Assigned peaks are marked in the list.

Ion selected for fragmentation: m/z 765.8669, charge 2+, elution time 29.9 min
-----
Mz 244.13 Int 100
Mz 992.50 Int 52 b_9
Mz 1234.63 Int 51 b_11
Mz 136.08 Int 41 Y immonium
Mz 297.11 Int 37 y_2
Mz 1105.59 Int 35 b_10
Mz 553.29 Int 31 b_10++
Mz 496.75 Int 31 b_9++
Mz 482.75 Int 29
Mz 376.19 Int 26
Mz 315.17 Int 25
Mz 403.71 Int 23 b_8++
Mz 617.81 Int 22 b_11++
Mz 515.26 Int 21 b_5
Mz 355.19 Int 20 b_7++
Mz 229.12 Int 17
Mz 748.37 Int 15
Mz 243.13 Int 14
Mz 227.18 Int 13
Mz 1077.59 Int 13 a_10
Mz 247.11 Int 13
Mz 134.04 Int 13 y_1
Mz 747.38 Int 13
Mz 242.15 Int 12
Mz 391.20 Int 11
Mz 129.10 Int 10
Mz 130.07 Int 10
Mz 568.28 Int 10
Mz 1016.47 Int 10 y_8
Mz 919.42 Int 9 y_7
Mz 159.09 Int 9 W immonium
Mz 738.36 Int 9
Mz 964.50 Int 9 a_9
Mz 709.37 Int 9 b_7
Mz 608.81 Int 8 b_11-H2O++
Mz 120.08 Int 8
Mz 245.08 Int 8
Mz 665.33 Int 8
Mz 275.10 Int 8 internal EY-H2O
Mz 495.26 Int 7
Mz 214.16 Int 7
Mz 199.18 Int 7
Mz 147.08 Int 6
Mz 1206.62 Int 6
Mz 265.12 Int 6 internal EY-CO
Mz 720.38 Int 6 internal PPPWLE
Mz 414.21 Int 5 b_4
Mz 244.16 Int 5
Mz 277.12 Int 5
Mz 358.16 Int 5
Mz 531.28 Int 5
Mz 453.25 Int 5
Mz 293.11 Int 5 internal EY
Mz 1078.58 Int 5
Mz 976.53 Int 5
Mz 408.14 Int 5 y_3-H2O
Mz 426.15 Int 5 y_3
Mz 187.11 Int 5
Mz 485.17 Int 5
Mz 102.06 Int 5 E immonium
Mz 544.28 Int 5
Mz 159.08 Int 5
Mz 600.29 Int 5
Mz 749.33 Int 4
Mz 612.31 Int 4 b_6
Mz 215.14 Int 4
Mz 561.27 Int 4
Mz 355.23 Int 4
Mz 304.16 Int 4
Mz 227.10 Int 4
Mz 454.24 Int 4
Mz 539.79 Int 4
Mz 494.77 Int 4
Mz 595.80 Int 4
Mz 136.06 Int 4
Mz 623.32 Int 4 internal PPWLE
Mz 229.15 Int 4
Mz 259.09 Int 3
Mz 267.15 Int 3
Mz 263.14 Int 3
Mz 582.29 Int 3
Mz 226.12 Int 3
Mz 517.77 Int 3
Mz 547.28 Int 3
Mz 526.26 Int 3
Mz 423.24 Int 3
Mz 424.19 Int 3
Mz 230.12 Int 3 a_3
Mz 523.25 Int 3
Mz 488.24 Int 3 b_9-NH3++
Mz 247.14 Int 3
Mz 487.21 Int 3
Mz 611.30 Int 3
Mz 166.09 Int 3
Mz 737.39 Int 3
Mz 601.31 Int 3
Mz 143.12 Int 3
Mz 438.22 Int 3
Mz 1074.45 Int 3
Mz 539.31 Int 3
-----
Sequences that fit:
* AADRTPPPWLEYD [secure]
Calculated mass: 1529.7151 Da
Explained intensity: 48%
Cleavages seen: 9 of 12
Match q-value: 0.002
Cleavage: one end was not made by the enzyme

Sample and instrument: Label-free proteomics of sulfate-reducing bacteria grown on different alcohols as electron donors, with lactate as a non-alcohol control, to identify the alcohol dehydrogenases and aldehyde oxidoreductases used. Desulfofundulus kuznetsovii TPOSR was grown on methanol, ethanol, propanediols, butanol, pentanol and heptanol, with and without cobalt and vitamin B12. Desulfofundulus australicum and Solidesulfovibrio carbinolicus were grown on methanol, ethanol and lactate, in biological triplicates. Enzymatic digestion was performed using trypsin. Setup: Orbitrap Exploris 480, HCD.